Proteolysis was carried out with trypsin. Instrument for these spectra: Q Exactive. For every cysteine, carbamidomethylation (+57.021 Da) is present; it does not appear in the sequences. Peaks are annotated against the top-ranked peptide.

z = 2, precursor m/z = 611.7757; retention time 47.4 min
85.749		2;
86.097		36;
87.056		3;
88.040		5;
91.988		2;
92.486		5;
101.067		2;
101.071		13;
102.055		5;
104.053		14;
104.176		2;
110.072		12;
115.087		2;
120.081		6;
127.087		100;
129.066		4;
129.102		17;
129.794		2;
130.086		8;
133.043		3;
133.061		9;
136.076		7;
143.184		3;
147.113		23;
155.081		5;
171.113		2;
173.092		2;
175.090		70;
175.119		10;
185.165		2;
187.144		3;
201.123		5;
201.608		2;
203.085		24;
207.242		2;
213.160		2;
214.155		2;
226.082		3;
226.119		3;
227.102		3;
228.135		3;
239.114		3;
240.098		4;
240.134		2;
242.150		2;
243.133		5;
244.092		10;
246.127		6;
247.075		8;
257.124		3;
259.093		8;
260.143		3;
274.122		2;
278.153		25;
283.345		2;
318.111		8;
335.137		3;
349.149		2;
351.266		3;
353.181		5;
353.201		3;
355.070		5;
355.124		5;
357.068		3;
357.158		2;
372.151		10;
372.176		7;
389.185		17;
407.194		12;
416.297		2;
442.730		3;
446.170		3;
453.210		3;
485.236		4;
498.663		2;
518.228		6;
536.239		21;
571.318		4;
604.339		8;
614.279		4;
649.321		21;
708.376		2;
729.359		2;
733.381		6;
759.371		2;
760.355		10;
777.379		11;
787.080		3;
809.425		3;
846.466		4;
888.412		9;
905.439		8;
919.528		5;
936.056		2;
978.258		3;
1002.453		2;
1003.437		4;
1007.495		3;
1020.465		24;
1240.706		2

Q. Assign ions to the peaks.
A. y1 147.113, y2 278.153, y3 407.194, y4 536.239, y5 649.321, y6 777.379, y7 905.439, y8 1020.465, b2 203.085, b3 318.111, b4 446.170, y1-H2O 129.102, y1-NH3 130.086, y2-H2O 260.143, y3-H2O 389.185, y4-H2O 518.228, y6-H2O 759.371, y6-NH3 760.355, y7-NH3 888.412, y8-H2O 1002.453, y8-NH3 1003.437, a2 175.090, internal QL-CO 214.155, internal QL 242.150, internal LE 243.133, internal DQ 244.092, internal MD 247.075, internal QQ 257.124, internal EE 259.093, internal DQQ 372.151, internal LEE 372.176, internal DQQL 485.236, Imm-L/I 86.097, Imm-D 88.040, Imm-Q 101.071, Imm-E 102.055, Imm-M 104.053

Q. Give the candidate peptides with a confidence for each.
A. AMDQQLEEMK (99%)